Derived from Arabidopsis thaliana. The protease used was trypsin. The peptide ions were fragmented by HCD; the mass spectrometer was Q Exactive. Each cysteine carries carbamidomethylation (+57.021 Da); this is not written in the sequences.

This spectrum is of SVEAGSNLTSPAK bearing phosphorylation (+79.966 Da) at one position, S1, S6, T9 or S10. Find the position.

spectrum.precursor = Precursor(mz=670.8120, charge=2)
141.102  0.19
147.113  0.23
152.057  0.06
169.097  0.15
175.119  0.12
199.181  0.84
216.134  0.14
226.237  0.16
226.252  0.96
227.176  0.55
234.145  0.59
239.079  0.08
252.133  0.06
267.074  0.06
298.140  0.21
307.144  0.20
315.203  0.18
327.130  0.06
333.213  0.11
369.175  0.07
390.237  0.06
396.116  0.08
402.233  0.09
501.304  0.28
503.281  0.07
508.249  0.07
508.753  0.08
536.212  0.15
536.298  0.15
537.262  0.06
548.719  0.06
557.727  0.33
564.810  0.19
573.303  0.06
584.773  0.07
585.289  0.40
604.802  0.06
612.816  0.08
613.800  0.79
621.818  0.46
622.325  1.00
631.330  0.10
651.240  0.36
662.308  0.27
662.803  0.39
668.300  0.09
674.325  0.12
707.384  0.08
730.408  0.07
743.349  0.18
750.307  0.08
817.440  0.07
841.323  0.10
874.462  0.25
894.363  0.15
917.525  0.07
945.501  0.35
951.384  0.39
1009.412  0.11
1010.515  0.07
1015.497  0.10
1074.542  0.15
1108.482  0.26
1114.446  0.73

S1 carries the modification: S[Phospho]VEAGSNLTSPAK. S1 accounts for y(9) at 874.462, y(10) at 945.501 and y(11) at 1074.542, which S6 cannot do. Ion evidence (y(9) at 874.462, y(10) at 945.501 and y(11) at 1074.542) fits S1, not T9. Modification at S1 explains y(9) at 874.462, y(10) at 945.501 and y(11) at 1074.542; modification at S10 does not.

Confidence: 0.99
Assigned peaks:
y(1): 147.11
b(2)-H3PO4: 169.10
a(2): 239.08
b(2): 267.07
b(3)-H3PO4: 298.14
y(3): 315.20
b(4)-H3PO4: 369.18
b(3): 396.12
y(4): 402.23
y(5): 503.28
p-H3PO4(2+): 621.82
y(7): 730.41
y(8): 817.44
y(9): 874.46
y(10): 945.50
y(11): 1074.54